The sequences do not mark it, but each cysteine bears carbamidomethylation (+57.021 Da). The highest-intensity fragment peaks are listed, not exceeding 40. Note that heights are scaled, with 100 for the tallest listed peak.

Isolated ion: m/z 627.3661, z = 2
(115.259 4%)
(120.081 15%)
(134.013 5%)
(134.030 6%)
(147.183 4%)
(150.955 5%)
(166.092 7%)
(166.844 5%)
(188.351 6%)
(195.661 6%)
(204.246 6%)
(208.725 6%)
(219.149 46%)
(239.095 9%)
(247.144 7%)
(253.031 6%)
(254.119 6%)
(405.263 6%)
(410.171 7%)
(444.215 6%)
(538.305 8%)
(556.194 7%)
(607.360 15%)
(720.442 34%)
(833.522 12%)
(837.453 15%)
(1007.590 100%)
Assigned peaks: 607.360 [y5]; 720.442 [y6]; 833.522 [y7]; 1007.590 [y9]; 247.144 [b2]; 219.149 [a2]; 120.081 [imm(F)]
Hits:
1. FVSSLLTALFR [good]
Formula: C60H96N14O15; Explained intensity: 64%; Backbone bonds with an ion: 4 of 10; From protein: Fanconi anemia group I protein (FANCI, Q9NVI1); Protein positions: 809-819

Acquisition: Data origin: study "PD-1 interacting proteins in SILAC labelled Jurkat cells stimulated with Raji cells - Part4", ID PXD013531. Origin (species): Homo sapiens. Recorded for this sample: strain: Jurkat T cells with heavy-labelled Raji B cells; material: PD-1-OST affinity-purified complexes from cell lysate; extract: Strep-Tactin affinity purification. Proteolytic enzyme: trypsin. Note that the instrument was Orbitrap Fusion Lumos. Fragment peaks have been charge-reduced to 1+ wherever their charge could be determined.